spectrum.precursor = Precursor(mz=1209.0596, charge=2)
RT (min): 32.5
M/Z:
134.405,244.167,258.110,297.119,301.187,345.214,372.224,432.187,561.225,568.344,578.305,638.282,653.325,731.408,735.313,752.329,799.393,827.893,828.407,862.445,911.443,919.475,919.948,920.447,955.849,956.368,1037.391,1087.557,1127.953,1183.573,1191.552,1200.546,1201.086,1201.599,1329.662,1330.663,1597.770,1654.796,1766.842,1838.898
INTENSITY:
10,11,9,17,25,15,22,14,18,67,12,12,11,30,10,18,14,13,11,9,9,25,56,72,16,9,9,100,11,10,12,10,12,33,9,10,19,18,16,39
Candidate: EQGYTPSGPGNQNPAGMYPVAGPK
ID confidence: 99%
Chemical formula: C105H157N29O35S; Explained intensity: 75%; Bond coverage: 14 of 23; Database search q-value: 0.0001; Protein's organism: Bos taurus; Precursor neutral mass: 2416.105 Da
Explained peaks: 1087.557 -> y11; 920.447 -> y19++ isotope; 568.344 -> y6; 919.948 -> y19++; 1838.898 -> y19; 1201.599 -> y12; 731.408 -> y7; 919.475 -> y9; 301.187 -> y3; 372.224 -> y4; 1597.770 -> y16; 561.225 -> b5-H2O; 1654.796 -> y17; 297.119 -> b3-H2O; 799.393 -> y16++; 827.893 -> y17++; 244.167 -> y2; 1330.663 -> y13 isotope; 1200.546 -> p-NH3++; 1329.662 -> y13; 258.110 -> b2; 862.445 -> y8; 911.443 -> y19-NH3++

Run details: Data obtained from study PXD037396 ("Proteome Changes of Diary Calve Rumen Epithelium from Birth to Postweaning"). Taxonomy: Bos taurus. Conditions of this sample: strain: Holstein; material: rumen epithelium. Proteolysis: trypsin. Which instrument and fragmentation? Q Exactive HF and HCD.